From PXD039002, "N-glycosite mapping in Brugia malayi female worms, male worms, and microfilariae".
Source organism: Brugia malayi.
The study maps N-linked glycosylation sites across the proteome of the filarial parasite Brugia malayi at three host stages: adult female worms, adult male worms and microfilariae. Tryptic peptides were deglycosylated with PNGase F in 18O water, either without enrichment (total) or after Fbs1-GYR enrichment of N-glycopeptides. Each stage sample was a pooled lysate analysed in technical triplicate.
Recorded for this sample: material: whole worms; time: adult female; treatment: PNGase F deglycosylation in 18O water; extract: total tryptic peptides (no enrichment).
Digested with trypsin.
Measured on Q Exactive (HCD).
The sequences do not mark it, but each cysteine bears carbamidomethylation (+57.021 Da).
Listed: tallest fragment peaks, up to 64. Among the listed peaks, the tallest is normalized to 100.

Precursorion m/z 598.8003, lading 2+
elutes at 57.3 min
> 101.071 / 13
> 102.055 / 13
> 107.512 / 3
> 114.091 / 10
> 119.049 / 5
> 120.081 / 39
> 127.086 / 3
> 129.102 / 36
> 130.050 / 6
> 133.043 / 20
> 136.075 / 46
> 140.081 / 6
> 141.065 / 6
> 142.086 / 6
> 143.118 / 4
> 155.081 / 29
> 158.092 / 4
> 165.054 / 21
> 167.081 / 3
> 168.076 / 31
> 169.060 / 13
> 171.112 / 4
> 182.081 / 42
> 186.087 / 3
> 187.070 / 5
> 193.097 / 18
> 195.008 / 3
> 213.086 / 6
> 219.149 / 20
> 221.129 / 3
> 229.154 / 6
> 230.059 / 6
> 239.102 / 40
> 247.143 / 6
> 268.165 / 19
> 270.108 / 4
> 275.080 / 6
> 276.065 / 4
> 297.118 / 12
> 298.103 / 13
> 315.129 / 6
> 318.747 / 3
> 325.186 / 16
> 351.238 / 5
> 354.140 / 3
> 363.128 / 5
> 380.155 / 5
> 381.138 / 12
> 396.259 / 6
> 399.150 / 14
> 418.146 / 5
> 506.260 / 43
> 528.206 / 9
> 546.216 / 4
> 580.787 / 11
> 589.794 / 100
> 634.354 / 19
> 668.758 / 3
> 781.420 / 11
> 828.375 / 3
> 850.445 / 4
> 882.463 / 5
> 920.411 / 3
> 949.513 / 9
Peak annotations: 182.081 = y1 | 239.102 = y2 | 506.260 = y5 | 634.354 = y6 | 781.420 = y7 | 882.463 = y8 | 186.087 = b2 | 315.129 = b3 | 168.076 = b2-H2O | 169.060 = b2-NH3 | 297.118 = b3-H2O | 298.103 = b3-NH3 | 399.150 = b4-NH3 | 546.216 = b5-NH3 | 101.071 = a1 | 158.092 = a2 | 589.794 = prec-H2O++ | 127.086 = PG-CO internal | 143.118 = GL-CO internal | 155.081 = PG internal | 171.112 = GL internal | 187.070 = GE internal | 268.165 = PGL internal | 325.186 = PGLG internal | 396.259 = KPGL internal | 102.055 = immonium E | 120.081 = immonium F | 136.075 = immonium Y
Match: QGETFKPGLGY
Reliability: almost certain, 99%
Modified residues: none
Elemental formula: C55H81N13O17
Precursor mass error: -1.1 ppm
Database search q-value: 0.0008
Organism: Brugia malayi
Neutral mass: 1195.586 Da
Specificity: one end was not made by the enzyme
Residues whose order the peaks leave open: Q1-G2, P7-L9